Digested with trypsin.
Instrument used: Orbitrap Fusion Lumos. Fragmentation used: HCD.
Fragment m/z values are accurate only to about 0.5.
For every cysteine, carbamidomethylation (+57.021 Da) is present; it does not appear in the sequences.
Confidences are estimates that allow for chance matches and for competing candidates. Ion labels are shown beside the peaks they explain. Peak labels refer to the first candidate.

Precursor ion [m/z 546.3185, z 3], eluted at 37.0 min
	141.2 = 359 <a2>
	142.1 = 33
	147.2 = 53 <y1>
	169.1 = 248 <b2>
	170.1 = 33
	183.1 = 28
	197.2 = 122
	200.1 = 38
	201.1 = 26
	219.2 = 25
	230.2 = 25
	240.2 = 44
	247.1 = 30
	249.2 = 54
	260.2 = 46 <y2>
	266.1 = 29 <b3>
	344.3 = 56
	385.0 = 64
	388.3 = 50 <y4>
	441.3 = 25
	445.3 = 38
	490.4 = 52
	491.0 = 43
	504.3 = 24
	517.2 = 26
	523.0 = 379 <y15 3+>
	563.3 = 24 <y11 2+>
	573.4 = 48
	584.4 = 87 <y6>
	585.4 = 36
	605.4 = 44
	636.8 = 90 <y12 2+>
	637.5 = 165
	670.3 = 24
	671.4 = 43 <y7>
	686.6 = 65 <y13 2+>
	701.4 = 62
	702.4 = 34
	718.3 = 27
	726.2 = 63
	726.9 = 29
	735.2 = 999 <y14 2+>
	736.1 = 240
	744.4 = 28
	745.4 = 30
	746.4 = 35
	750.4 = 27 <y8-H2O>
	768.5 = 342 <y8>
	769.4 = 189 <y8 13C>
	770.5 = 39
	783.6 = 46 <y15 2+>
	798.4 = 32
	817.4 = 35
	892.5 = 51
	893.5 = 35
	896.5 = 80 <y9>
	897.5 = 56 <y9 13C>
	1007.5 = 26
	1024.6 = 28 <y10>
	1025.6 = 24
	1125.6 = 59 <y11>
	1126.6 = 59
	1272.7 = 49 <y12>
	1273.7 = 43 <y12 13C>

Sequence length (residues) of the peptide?
16 residues long.

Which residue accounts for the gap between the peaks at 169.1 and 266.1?
A difference of 97.0 is observed; it matches proline (P), residue mass 97.1.

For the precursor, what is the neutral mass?
1635.934 Da. Working: subtract the proton mass 1.00728 from the m/z, then multiply by 3.

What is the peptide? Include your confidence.
1. APPVFTQKPSPVGALK [very strong, 99%]

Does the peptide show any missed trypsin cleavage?
No.